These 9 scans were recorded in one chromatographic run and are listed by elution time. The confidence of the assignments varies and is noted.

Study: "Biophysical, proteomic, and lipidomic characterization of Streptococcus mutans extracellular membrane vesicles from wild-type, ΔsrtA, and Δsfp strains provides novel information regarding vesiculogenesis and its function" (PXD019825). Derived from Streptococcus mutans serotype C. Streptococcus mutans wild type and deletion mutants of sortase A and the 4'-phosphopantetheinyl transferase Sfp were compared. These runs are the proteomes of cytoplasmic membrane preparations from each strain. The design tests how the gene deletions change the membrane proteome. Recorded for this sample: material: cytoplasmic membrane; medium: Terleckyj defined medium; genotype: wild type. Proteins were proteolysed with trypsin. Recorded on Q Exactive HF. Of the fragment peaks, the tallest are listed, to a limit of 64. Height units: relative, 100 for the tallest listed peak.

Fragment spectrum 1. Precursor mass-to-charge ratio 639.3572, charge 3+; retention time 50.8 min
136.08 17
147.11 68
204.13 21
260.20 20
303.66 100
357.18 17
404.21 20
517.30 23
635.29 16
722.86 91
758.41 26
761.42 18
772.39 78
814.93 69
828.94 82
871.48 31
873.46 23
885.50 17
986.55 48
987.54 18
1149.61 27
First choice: REGYELQVSRPEVIIK
P(correct): 0.90
Also possible: none
Order not shown by the fragments: R1-E5, L6-E12
Ions assigned:
mz,ion
136.08,Imm-Y
147.11,y1
260.20,y2
635.29,b5
722.86,b12 2+
772.39,b13 2+
828.94,b14 2+
871.48,y15-H2O 2+
885.50,b15 2+
Looks chimeric with: KYIDQLLAEGK, 2+, precursor 639.36. Ions: y2 204.13, y4 404.21, y5 517.30, b6 761.42, y8 873.46, y9 986.55, y10 1149.61

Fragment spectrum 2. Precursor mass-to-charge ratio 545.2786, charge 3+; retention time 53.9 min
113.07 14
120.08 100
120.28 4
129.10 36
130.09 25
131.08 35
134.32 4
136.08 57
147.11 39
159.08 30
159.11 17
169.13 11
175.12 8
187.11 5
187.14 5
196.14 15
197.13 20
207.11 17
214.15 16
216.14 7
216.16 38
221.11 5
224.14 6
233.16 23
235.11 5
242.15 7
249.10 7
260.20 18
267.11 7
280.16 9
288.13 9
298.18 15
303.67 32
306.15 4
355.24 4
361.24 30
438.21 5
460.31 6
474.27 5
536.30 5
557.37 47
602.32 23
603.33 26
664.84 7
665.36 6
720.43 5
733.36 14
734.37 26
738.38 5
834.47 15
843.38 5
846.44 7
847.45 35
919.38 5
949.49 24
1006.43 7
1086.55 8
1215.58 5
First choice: ASFIEHDNYPVTLK
P(correct): 0.99
Also possible: none
Order not shown by the fragments: A1-S2
Ions assigned:
mz,ion
120.08,Imm-F
129.10,y1-H2O
130.09,y1-NH3
131.08,a2
136.08,Imm-Y
147.11,y1
159.08,b2
169.13,int(PV-CO)
197.13,int(PV)
207.11,int(SF-CO)
235.11,int(SF)
249.10,int(EH-H2O)
260.20,y2
267.11,int(EH)
280.16,int(PVT-H2O)
288.13,b3-H2O
298.18,int(PVT)
306.15,b3
361.24,y3
460.31,y4
557.37,y5
664.84,y11 2+
720.43,y6
738.38,y12 2+
834.47,y7
949.49,y8
1086.55,y9
1215.58,y10

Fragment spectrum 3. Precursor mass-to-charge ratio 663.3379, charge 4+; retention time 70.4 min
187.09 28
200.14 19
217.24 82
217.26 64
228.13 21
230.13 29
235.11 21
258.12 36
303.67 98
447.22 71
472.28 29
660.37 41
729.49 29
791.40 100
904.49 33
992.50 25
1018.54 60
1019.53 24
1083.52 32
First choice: AWLNRHDVVFQEHNIMTSPLSR
P(correct): 0.90
Also possible: none
Order not shown by the fragments: A1-W2, L3-D7, V9-H13, T17-S18, P19-R22
Ions assigned:
mz,ion
228.13,y4-NH3 2+
230.13,a2
258.12,b2
447.22,b7 2+
472.28,y4
660.37,y6
791.40,y7
904.49,y8
992.50,b8
1018.54,y9

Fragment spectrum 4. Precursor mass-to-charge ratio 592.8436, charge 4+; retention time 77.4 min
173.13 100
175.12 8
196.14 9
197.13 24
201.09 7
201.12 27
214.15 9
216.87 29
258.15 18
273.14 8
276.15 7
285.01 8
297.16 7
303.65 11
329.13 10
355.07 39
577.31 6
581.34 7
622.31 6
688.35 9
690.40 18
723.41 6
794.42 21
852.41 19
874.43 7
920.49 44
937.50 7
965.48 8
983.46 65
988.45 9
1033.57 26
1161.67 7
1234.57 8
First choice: QILKPC[+57.0215]AISPVKLTELTSIEK
P(correct): 0.90
Also possible: none
Order not shown by the fragments: Q1-V11, T14-E15, T17-I19, E20-K21
Ions assigned:
mz,ion
214.15,a2
258.15,y2-H2O
276.15,y2
329.13,int(PC[+57.0215]A)
577.31,y5
581.34,y10 2+
690.40,y6
794.42,b7-NH3
920.49,y8
1033.57,y9
1161.67,y10

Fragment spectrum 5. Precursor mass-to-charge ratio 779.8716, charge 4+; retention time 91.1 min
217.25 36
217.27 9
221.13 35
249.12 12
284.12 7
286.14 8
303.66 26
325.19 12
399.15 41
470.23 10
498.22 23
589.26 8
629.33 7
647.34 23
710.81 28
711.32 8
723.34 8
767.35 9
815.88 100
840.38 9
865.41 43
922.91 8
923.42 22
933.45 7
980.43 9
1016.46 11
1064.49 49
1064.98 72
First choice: TFTTTLPNIPADDVPLGADEDENVEMRR
P(correct): 0.90
Also possible: none
Order not shown by the fragments: T1-F2, T3-A11, G17-D19, E20-D21, E22-R28
Ions assigned:
mz,ion
221.13,a2
249.12,b2
284.12,int(PAD)
325.19,int(LPN)
399.15,int(PADD)
589.26,y9 2+
647.34,b6-H2O
710.81,y12 2+
767.35,y13 2+
815.88,y14 2+
865.41,y15 2+
933.45,y7
980.43,y17 2+

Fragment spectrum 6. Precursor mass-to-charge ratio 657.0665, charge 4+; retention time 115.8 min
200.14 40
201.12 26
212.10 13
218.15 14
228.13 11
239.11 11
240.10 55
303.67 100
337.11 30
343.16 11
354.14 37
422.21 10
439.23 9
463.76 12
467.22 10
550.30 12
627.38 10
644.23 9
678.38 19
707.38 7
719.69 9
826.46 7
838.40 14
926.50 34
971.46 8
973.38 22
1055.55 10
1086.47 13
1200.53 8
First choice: EQNIDITHFEDDLETFKNAFAK
P(correct): 0.60
Also possible: something unlisted 0.40
Ions assigned:
mz,ion
200.14,y2-H2O
201.12,y2-NH3
218.15,y2
228.13,int(NI)
239.11,int(TH)
240.10,b2-H2O
343.16,int(NID)
354.14,b3-H2O
463.76,y8 2+
467.22,b4-H2O
550.30,y5
678.38,y6
926.50,y8
1055.55,y9

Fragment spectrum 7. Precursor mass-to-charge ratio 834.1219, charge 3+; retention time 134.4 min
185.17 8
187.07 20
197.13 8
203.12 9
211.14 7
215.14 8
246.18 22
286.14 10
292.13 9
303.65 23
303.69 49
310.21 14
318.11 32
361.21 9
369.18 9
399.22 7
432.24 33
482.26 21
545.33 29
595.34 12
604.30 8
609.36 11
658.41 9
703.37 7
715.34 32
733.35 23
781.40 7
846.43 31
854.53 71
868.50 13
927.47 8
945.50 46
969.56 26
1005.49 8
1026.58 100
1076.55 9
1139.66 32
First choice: ELYQQALVMGEVLGDPVIIADVK
P(correct): 0.90
Also possible: none
Order not shown by the fragments: E1-A6, G10-V12, P16-V17, V22-K23
Ions assigned:
mz,ion
187.07,int(GE)
197.13,int(PV)
215.14,a2
246.18,y2
286.14,int(GEV)
292.13,int(YQ)
310.21,int(PVI)
318.11,int(MGE)
361.21,y3
369.18,int(GDPV)
399.22,int(GEVL)
432.24,y4
545.33,y5
609.36,int(PVIIAD)
658.41,y6
715.34,b6-H2O
733.35,b6
846.43,b7
854.53,y8
945.50,b8
969.56,y9
1026.58,y10
1076.55,b9
1139.66,y11

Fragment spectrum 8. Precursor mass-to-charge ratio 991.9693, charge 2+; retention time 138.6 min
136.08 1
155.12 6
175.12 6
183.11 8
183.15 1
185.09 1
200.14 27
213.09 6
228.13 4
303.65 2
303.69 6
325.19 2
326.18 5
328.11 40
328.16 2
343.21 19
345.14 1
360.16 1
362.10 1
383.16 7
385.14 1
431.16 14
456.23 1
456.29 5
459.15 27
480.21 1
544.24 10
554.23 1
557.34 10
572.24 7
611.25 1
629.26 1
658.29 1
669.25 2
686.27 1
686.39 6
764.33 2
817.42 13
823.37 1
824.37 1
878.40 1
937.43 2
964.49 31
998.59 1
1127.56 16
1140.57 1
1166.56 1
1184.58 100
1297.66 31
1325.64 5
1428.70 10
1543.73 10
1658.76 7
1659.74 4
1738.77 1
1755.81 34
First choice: NLPDDMIGYFMETLPAR
P(correct): 0.99
Also possible: none
Order not shown by the fragments: N1-L2, P15-A16
Ions assigned:
mz,ion
136.08,Imm-Y
175.12,y1
185.09,int(PD-CO)
200.14,a2
213.09,int(PD)
228.13,b2
326.18,y3-NH3
328.11,int(PDD)
343.21,y3
360.16,int(DMI)
362.10,int(DDM)
456.29,y4
459.15,int(PDDM)
557.34,y5
572.24,int(PDDMI)
669.25,b6-NH3
686.39,y6
817.42,y7
878.40,y15 2+
964.49,y8
1127.56,y9
1166.56,y10-H2O
1184.58,y10
1297.66,y11
1428.70,y12
1543.73,y13
1658.76,y14
1738.77,y15-NH3
1755.81,y15

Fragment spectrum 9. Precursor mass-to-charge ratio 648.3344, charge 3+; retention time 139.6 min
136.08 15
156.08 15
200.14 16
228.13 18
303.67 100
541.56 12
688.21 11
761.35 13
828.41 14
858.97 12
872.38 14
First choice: NLETAVEAIIQTYNLNH
P(correct): 0.90
Also possible: none
Order not shown by the fragments: N1-L2, E3-A8, I9-Q11, T12-N16
Ions assigned:
mz,ion
136.08,Imm-Y
156.08,y1
200.14,a2
228.13,b2
761.35,y6
828.41,b8
872.38,y7-NH3